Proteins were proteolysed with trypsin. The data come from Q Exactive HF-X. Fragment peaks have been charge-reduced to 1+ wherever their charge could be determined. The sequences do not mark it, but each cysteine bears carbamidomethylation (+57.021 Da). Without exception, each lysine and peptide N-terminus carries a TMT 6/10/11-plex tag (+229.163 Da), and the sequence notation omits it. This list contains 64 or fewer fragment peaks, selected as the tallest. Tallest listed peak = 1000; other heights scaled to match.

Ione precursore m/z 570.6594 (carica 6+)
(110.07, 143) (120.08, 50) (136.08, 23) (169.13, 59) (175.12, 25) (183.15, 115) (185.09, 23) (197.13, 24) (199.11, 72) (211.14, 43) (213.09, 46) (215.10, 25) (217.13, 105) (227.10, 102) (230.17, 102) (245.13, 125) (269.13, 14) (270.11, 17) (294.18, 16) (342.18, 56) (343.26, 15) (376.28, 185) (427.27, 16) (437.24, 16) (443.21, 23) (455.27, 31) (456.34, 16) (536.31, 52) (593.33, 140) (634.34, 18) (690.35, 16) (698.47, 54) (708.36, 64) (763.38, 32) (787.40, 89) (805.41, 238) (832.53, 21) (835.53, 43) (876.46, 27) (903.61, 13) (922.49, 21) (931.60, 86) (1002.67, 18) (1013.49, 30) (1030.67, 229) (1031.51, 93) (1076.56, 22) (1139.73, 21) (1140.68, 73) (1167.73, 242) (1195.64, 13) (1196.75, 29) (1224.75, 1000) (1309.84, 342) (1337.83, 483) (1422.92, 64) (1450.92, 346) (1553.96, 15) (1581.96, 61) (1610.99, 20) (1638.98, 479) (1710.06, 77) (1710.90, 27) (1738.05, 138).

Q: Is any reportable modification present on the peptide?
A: The answer is no.

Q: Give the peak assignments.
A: 376.28 -> y1 +K, 536.31 -> y2 +C, 593.33 -> y3 +G, 708.36 -> y4 +D, 805.41 -> y5 +P, 1031.51 -> y7 +PE, 832.53 -> b4, 931.60 -> b5 +V, 1030.67 -> b6 +V, 1167.73 -> b7 +H, 1224.75 -> b8 +G, 1337.83 -> b9 +I, 1450.92 -> b10 +L, 1581.96 -> b11 +M, 1638.98 -> b12 +G, 1738.05 -> b13 +V, 690.35 -> y4-H2O, 787.40 -> y5-H2O, 1013.49 -> y7-H2O, 903.61 -> a5, 1002.67 -> a6, 1139.73 -> a7, 1196.75 -> a8, 1309.84 -> a9, 1422.92 -> a10, 1553.96 -> a11, 1610.99 -> a12, 1710.06 -> a13, 169.13 -> internal VP-CO, 183.15 -> internal PI-CO, 185.09 -> internal PD-CO, 197.13 -> internal VP, 199.11 -> internal PE-CO, 211.14 -> internal PI, 213.09 -> internal PD, 217.13 -> internal PF-CO, 227.10 -> internal PE, 245.13 -> internal PF, 270.11 -> internal PDG, 294.18 -> internal PVP, 342.18 -> internal PFP, 437.24 -> internal PIPE, 455.27 -> internal PFPI, 110.07 -> Imm-H, 120.08 -> Imm-F, 230.17 -> tag ion

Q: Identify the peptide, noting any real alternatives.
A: SSKAVVHGILMGVPVPFPIPEPDGCK
Match probability: 99%

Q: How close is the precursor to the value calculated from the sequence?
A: Calc. m/z 570.6594, error +0.1 ppm.

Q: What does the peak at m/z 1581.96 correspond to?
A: The annotation at m/z 1581.96 is b11, which stands for the first 11 residues (SSKAVVHGILM), charge 1+.